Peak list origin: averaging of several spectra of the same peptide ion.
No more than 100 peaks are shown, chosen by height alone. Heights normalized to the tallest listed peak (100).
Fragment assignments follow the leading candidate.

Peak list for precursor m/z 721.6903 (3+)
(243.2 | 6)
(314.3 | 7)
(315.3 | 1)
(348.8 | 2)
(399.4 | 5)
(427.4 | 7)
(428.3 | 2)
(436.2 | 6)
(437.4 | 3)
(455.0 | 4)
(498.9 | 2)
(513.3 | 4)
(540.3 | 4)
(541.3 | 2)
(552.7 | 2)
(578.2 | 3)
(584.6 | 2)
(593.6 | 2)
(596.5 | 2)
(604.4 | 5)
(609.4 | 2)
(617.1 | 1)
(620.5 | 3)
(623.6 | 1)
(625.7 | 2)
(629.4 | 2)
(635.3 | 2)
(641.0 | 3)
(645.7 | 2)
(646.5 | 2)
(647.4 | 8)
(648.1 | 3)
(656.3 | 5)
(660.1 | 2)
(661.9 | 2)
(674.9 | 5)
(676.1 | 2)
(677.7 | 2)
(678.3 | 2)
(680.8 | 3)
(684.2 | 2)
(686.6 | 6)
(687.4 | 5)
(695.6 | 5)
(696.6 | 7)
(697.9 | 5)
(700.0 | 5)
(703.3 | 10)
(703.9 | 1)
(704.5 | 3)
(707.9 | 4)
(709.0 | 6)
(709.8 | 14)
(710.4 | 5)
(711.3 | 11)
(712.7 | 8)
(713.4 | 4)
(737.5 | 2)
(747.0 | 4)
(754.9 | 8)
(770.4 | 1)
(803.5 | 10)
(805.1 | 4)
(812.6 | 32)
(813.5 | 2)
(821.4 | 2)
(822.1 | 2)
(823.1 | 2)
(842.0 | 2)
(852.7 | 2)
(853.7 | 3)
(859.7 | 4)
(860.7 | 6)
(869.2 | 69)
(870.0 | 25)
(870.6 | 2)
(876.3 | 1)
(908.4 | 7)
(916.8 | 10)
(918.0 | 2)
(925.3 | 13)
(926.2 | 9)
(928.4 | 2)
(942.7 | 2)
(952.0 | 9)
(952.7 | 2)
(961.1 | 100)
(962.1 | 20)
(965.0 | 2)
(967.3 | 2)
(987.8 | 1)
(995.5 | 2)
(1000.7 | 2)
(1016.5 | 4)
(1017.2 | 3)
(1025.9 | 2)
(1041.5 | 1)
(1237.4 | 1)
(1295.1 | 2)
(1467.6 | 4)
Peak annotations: y6 = 696.6, y8 +PD = 908.4, y12^2 = 647.4, y13^2 +T = 697.9, y14^2 +N = 754.9, y15^2 +D = 812.6, y16^2 +I = 869.2, y17^2 +I = 925.3, y18^2 +A = 961.1, b2 +LE = 243.2, b3 +A = 314.3, b4 +I = 427.4, b5 +I = 540.3, b8 +DNT = 870.6, y15-H2O^2 = 803.5, y17-H2O^2 = 916.8, y18-H2O^2 = 952.0, b4+i = 428.3
Proposed peptides: {"LEAIIDNTPNSSPDPEVSHK": 0.99}
PTMs: none
Elemental formula: C92H147N25O35
Cleavages seen: 9 of 19
Protein: Putative uncharacterized membrane protein C622.02 (SPCC622.02, O94592)
Order not fixed by the main ion series: L1-E2, P9-S12, P13-D14, P15-K20

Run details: Sample origin: Schizosaccharomyces pombe. Ions fragmented via CID. Fragment tolerance: 0.5 m/z.